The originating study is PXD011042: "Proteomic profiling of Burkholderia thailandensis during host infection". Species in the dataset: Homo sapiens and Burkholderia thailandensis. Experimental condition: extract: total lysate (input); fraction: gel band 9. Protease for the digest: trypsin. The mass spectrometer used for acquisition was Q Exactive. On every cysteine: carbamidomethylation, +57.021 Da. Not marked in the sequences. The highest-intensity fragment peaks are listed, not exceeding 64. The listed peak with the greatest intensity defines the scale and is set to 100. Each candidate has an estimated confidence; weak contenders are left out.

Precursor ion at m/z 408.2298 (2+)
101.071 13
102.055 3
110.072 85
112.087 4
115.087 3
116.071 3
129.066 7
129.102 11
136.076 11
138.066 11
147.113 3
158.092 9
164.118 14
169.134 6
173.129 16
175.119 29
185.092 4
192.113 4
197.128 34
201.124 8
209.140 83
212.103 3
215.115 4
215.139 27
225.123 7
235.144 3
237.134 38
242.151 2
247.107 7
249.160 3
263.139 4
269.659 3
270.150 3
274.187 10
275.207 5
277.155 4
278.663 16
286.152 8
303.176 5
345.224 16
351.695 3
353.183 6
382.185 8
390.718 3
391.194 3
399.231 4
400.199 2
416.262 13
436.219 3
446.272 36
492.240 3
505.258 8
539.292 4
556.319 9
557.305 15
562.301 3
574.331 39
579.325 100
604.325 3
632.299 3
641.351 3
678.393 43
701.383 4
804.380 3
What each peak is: y1 (175.119) | y3 (303.176) | y4 (416.262) | y5 (579.325) | y6 (678.393) | b2 (237.134) | b3 (400.199) | y1-NH3 (158.092) | y2-NH3 (215.115) | y3-NH3 (286.152) | y5-NH3 (562.301) | b3-H2O (382.185) | a2 (209.140) | int. AG-CO (101.071) | int. AG (129.066) | int. VY-CO (235.144) | int. LAG (242.151) | int. YL-CO (249.160) | int. VY (263.139) | int. YL (277.155) | imm H (110.072) | imm R-NH3 (112.087) | imm Y (136.076)
Interpretation: HVYLAGR - almost certain
Modified residues: none; Chemical formula: C37H58N12O9; Error: +0.1 ppm; Share of listed intensity explained: 57%; Backbone bonds with an ion: 5 of 6; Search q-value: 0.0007; Order taken from the database: A5-G6